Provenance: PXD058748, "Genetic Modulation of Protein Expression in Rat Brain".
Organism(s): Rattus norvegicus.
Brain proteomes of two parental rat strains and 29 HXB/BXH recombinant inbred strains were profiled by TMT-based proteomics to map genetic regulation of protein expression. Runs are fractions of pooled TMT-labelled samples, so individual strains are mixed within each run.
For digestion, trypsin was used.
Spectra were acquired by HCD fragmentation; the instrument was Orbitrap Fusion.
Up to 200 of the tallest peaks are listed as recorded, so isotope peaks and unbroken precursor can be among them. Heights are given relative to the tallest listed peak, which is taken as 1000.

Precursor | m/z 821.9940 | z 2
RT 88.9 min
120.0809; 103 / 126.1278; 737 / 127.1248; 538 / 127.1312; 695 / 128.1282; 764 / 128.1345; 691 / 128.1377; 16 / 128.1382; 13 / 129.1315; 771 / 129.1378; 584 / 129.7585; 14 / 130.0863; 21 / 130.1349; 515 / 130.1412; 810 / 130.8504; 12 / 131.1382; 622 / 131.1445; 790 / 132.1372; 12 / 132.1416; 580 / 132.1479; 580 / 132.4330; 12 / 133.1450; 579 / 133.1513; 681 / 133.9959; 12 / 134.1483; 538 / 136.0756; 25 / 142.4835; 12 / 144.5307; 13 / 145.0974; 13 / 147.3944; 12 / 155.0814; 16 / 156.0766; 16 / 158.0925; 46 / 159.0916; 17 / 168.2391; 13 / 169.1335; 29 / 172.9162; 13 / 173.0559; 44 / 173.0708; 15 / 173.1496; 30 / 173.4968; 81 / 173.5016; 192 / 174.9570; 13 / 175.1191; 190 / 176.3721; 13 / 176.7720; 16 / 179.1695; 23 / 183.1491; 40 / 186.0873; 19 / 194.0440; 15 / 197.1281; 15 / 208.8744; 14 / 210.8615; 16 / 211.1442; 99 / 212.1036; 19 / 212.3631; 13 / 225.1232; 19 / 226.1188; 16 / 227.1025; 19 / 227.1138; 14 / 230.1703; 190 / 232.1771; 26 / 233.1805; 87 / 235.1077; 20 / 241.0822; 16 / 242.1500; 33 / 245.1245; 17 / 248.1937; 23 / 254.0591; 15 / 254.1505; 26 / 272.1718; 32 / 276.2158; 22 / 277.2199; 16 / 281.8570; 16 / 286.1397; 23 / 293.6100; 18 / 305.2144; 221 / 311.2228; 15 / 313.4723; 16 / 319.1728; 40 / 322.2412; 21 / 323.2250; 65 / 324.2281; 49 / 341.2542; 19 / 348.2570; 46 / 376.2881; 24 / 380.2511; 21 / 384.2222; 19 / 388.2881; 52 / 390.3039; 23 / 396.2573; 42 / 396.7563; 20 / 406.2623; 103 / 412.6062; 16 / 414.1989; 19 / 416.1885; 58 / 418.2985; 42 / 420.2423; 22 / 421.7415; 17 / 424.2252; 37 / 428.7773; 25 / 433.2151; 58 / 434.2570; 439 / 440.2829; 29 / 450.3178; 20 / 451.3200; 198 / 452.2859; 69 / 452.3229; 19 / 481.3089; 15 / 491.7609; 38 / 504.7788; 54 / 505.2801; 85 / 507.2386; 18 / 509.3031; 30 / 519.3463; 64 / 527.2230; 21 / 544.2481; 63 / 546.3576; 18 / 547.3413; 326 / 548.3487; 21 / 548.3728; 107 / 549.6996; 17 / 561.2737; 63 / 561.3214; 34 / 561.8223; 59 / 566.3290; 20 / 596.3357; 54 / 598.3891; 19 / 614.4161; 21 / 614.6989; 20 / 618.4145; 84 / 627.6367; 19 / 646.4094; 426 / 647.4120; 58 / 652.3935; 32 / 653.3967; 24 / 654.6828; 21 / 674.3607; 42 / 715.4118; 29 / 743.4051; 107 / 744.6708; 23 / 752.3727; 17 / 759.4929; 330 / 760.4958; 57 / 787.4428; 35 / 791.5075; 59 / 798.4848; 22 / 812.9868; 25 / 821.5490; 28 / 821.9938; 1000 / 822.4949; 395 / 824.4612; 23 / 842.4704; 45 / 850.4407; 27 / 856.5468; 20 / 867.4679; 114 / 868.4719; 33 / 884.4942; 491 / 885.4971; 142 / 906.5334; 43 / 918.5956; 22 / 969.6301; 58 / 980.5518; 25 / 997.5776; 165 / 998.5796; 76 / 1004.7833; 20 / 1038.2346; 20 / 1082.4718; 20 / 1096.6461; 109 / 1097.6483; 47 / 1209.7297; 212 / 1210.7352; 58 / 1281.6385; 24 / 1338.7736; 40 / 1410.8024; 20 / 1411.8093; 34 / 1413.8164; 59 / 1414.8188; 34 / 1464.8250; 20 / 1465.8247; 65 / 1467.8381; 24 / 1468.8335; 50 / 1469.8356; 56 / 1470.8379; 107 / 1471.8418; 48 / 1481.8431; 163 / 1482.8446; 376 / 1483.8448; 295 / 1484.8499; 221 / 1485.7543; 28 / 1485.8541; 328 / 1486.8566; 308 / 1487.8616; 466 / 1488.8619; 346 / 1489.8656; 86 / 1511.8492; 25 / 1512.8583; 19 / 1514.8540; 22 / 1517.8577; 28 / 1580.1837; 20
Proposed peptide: [TMTpro]-ELVIPLIQNGSR (confidence 0.99)
Molecular formula: C67[13C]7H128N18[15N]2O21
Error: -0.2 ppm
Intensity explained: 71%
Bonds covered: 10 of 11
Species: Rattus norvegicus
Observed mass: 1641.973 Da
Order taken from the database: G10-S11
Annotated peaks:
| m/z | ion |
|---|---|
| 821.9938 | prec++ |
| 130.1412 | reporter |
| 131.1445 | reporter |
| 129.1315 | reporter |
| 128.1282 | reporter |
| 126.1278 | reporter |
| 127.1312 | reporter |
| 128.1345 | reporter |
| 133.1513 | reporter |
| 131.1382 | reporter |
| 129.1378 | reporter |
| 132.1479 | reporter |
| 132.1416 | reporter |
| 133.1450 | reporter |
| 127.1248 | reporter |
| 134.1483 | reporter |
| 130.1349 | reporter |
| 884.4942 | y8+ |
| 434.2570 | b1+ |
| 646.4094 | b3+ |
| 822.4949 | prec++ isotope |
| 759.4929 | b4+ |
| 547.3413 | b2+ |
| 305.2144 | tag ion |
| 1209.7297 | y11+ |
| 175.1191 | y1+ |
| 997.5776 | y9+ |
| 885.4971 | y8+ isotope |
| 867.4679 | y8-NH3+ |
| 1096.6461 | y10+ |
| 406.2623 | a1+ |
| 211.1442 | internal IP |
| 618.4145 | a3+ |
| 998.5796 | y9+ isotope |
| 452.2859 | internal PLIQ |
| 519.3463 | a2+ |
| 544.2481 | y5-NH3+ |
| 561.2737 | y5+ |
| 433.2151 | y4+ |
| 969.6301 | b6+ |
| 1210.7352 | y11+ isotope |
| 416.1885 | y4-NH3+ |
| 647.4120 | b3+ isotope |
| 760.4958 | b4+ isotope |
| 324.2281 | internal IPL |
| 1097.6483 | y10+ isotope |
| 158.0925 | y1-NH3+ |
| 674.3607 | y6+ |
| 183.1491 | internal IP-CO |
| 319.1728 | y3+ |
| 787.4428 | y7+ |
| 868.4719 | y8-NH3+ isotope |
| 242.1500 | internal IQ |
| 812.9868 | prec-H2O++ |
| 980.5518 | y9-NH3+ |
| 548.3487 | b2+ isotope |
| 856.5468 | b5+ |
| 566.3290 | internal PLIQN |
| 245.1245 | y2-NH3+ |
| 128.1377 | reporter |
| 128.1382 | reporter |
| 132.1372 | reporter |